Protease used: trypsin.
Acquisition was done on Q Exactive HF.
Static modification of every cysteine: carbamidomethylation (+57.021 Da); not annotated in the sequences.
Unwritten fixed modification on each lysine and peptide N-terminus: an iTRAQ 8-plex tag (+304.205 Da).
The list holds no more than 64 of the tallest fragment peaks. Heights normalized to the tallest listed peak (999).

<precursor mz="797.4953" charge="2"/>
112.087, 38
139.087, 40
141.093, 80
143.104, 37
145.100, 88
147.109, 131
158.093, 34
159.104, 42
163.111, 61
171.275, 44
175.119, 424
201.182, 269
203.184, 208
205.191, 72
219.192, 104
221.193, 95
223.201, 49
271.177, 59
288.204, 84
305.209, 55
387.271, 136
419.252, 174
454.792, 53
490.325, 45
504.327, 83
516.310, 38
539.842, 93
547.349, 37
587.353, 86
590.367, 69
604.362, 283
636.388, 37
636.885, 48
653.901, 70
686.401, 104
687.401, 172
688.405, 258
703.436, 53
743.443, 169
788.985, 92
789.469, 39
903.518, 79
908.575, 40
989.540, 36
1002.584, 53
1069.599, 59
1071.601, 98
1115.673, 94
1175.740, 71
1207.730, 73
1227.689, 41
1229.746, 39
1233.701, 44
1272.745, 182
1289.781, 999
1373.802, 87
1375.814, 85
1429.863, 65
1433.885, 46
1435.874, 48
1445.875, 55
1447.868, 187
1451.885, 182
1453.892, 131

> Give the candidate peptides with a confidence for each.
NKGVAEVLR
Posterior probability: 99%
Competing matches: none found

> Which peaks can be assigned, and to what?
immonium R-NH3 112.087
y1-NH3 158.093
y1 175.119
y2-NH3 271.177
y2 288.204
y3 387.271
b1 419.252
b4++ 504.327
y4 516.310
b5++ 539.842
y5 587.353
b6++ 604.362
b7++ 653.901
y7 743.443
precursor-NH3++ 788.985
b3 908.575
y8 1175.740
b6 1207.730
b7-NH3 1289.781

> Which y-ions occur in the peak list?
y1, y2, y3, y4, y5, y7 and y8.

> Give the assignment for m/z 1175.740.
Peak at m/z 1175.740, assigned y8: the last 8 residues (KGVAEVLR), charge 1+.

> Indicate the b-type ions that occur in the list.
b1, b3, b4, b5, b6 and b7.

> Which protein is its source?
Choline transporter-like protein (A0A8C2NMN7), residues 146 to 154; it is shared, with other genes numbering 3.